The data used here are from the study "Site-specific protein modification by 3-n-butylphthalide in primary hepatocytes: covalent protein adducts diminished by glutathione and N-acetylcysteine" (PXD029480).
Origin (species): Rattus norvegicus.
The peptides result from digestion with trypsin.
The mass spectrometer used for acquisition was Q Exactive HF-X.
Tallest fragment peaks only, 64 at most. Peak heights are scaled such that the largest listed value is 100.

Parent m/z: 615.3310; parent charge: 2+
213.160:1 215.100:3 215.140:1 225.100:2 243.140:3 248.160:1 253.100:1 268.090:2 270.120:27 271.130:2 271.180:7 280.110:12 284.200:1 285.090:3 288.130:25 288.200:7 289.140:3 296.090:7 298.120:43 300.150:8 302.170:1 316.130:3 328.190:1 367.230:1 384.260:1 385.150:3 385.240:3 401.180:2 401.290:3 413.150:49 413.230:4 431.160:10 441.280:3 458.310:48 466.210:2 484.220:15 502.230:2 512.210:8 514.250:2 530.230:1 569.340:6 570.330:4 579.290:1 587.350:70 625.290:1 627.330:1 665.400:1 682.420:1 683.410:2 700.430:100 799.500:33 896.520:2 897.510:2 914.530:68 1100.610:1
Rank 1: EWDVIEGLIR (very strong)
Precursor mass error: +1.8 ppm
Bonds covered: 8 of 9
From protein: 2,4-dienoyl-CoA reductase [(3E)-enoyl-CoA-producing], mitochondrial (Decr1, Q64591)
Observed mass: 1228.647 Da
Termini: one end was not made by the enzyme
Residues whose order the peaks leave open: I9-R10
Fragment assignments:
y2: 288.200
y3: 401.290
y4: 458.310
y5: 587.350
y6: 700.430
y7: 799.500
y8: 914.530
y9: 1100.610
b2: 316.130
b3: 431.160
b4: 530.230
y2-NH3: 271.180
y3-NH3: 384.260
y4-NH3: 441.280
y5-H2O: 569.340
y5-NH3: 570.330
y6-H2O: 682.420
y6-NH3: 683.410
y8-H2O: 896.520
y8-NH3: 897.510
b2-H2O: 298.120
b3-H2O: 413.150
b4-H2O: 512.210
b5-H2O: 625.290
a2: 288.130
a4: 502.230
int. VI: 213.160
int. WDV: 401.180